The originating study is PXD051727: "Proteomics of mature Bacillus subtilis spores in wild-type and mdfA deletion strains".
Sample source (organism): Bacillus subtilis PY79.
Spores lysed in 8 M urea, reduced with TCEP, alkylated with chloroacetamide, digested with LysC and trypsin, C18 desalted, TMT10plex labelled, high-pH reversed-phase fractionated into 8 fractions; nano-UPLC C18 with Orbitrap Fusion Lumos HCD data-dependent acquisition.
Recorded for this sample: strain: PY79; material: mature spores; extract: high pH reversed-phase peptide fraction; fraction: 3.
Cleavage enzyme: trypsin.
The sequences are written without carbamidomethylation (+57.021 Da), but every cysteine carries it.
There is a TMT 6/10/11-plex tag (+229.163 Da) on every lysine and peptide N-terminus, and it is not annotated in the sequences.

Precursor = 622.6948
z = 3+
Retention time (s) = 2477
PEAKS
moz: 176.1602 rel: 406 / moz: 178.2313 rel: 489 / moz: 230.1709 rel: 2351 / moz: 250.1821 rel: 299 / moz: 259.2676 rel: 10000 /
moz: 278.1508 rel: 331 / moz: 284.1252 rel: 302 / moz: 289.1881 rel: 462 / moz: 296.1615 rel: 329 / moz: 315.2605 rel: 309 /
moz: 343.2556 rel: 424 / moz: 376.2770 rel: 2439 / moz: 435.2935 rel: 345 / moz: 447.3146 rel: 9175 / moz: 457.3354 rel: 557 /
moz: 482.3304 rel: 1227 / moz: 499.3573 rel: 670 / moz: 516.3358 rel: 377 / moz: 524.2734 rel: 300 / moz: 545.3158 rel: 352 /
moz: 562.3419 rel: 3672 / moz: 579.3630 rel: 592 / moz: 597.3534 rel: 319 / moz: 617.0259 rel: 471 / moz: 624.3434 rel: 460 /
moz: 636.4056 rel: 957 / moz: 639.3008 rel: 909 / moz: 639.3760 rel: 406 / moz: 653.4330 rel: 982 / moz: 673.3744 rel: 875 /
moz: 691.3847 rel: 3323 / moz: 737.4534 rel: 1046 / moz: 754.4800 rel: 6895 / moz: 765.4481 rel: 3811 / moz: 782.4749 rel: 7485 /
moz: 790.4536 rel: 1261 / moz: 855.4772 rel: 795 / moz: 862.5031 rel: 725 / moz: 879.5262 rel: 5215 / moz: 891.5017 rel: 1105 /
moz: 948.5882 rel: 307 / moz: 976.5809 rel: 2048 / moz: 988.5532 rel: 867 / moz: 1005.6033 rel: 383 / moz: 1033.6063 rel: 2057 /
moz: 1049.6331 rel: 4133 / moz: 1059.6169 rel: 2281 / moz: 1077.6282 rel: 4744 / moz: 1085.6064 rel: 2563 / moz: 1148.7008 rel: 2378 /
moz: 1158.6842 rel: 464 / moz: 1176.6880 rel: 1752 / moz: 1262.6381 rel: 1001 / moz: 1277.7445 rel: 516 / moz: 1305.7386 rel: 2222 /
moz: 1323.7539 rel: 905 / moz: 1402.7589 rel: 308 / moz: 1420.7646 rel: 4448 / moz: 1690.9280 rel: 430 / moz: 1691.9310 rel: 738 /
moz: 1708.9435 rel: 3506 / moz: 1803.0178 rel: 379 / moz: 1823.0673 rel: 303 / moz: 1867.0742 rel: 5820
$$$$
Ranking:
1) LRPGEPPTVENAK (90%)
Modifications: only the fixed ones | Precursor error: -8.1 ppm | Matched intensity: 57% | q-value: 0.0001 | Protein match: DNA-directed RNA polymerase subunit beta (rpoB, P37870) | Protein positions: 240-252 | Taxon: Bacillus subtilis | Neutral mass: 1865.063 Da | Residues the ladder does not order: P3-G4
What each peak is: {"y2": 447.31, "b5": 782.47, "a5": 754.48, "b6": 879.53, "b8": 1077.63, "a8": 1049.63, "b5-17": 765.45, "y1": 376.28, "a9": 1148.70, "cleaved tag": 230.17, "b8-18": 1059.62, "b10": 1305.74, "b7": 976.58, "b9": 1176.69, "b2-17": 482.33, "b4": 653.43, "b4-17": 636.41, "y4-17": 673.37, "b6-17": 862.50, "b2": 499.36, "a10": 1277.74, "p-17^3": 617.03, "b9-18": 1158.68, "b1": 343.26, "internal PPT-18": 278.15, "internal PPT": 296.16, "a1": 315.26, "b11-17": 1402.76, "a7": 948.59, "internal PGE": 284.13, "internal PPTVE": 524.27, "b2^2": 250.18}